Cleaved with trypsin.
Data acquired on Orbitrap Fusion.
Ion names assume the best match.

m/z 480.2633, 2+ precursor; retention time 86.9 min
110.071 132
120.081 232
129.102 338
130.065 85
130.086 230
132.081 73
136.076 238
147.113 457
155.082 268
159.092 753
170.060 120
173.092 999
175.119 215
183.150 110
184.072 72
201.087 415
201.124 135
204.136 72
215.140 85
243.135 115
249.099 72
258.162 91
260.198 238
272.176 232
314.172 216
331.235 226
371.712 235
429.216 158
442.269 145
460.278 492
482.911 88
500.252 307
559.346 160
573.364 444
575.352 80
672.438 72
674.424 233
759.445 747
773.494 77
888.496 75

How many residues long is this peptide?
Residues: 8.

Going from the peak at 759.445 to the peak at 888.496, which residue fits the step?
The residue matching the gap of 129.051 is glutamate (E), residue mass 129.043.

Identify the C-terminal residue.
K (lysine).

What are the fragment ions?
173.092 a2 | 159.092 immonium W | 759.445 y6 | 460.278 y4 | 147.113 y1 | 573.364 y5 | 201.087 b2 | 129.102 y1-H2O | 500.252 b4 | 260.198 y2 | 371.712 y6-NH3 2+ | 130.086 y1-NH3 | 331.235 y3 | 314.172 int. IEA | 429.216 int. EWI | 442.269 y4-H2O | 243.135 int. IE | 215.140 int. IE-CO | 888.496 y7

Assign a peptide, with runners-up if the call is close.
AEWIEAIK
Certainty: 99%
Also possible: none in contention

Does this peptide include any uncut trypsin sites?
Zero missed sites.